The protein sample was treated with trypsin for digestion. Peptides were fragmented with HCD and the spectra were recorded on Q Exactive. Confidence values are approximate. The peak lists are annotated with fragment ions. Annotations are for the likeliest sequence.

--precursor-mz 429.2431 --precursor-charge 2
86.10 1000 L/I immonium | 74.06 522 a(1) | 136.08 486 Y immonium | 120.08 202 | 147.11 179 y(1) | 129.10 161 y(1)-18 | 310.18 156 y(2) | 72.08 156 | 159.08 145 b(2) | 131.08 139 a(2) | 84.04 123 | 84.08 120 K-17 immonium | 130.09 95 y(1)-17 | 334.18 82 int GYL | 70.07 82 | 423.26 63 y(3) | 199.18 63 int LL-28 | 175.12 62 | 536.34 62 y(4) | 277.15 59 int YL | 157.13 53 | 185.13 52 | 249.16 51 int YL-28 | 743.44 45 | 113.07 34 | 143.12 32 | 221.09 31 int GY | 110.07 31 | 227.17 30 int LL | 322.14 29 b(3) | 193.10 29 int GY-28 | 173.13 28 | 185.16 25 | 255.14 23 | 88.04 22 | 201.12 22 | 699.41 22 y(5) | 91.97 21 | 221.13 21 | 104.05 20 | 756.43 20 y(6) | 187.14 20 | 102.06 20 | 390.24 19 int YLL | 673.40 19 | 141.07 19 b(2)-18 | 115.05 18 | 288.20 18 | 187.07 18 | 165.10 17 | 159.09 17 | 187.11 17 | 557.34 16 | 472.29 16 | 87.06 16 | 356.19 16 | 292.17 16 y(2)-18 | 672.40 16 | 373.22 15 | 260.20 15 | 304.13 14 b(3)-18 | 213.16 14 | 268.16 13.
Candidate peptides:
1. TGYLLYK - 0.99
PTMs: none
Calculated mass: 856.4695 Da
Bonds covered: 6 of 6
Residues whose order the peaks leave open: none